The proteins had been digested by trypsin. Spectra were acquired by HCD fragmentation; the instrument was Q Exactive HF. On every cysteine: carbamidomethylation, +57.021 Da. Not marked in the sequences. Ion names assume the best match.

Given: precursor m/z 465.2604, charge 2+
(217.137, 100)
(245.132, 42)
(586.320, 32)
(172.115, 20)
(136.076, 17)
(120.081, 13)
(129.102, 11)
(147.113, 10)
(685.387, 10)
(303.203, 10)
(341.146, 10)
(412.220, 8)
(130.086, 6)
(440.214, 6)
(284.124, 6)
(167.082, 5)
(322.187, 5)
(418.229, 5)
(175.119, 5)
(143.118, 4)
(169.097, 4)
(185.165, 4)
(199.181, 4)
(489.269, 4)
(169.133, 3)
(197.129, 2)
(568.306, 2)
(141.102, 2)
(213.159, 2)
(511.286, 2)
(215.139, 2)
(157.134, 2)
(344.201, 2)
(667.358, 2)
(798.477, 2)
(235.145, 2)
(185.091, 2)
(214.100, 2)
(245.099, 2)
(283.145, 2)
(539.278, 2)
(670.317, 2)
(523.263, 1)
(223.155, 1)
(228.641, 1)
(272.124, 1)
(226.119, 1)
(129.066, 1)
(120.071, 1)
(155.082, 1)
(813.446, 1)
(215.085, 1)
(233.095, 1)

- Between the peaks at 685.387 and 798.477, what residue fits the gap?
  A residue mass of 113.084, that of leucine or isoleucine (L/I), matches the observed gap of 113.090.

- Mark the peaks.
  y_1+	147.113
y_3+	303.203
y_4+	418.229
y_5+	489.269
y_6+	586.320
y_7+	685.387
y_8+	798.477
b_2+	245.132
b_3+	344.201
y_1-H2O+	129.102
y_1-NH3+	130.086
y_6-H2O+	568.306
a_2+	217.137
int. PA-CO	141.102
int. PA	169.097
int. VP-CO	169.133
int. LV-CO	185.165
int. VP	197.129
int. LV	213.159
int. DGV	272.124
int. PAD	284.124
int. PADG	341.146
int. PADGV	440.214

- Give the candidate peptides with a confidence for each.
  MLVPADGVK
Match probability: 99%

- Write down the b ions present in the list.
  b2 and b3.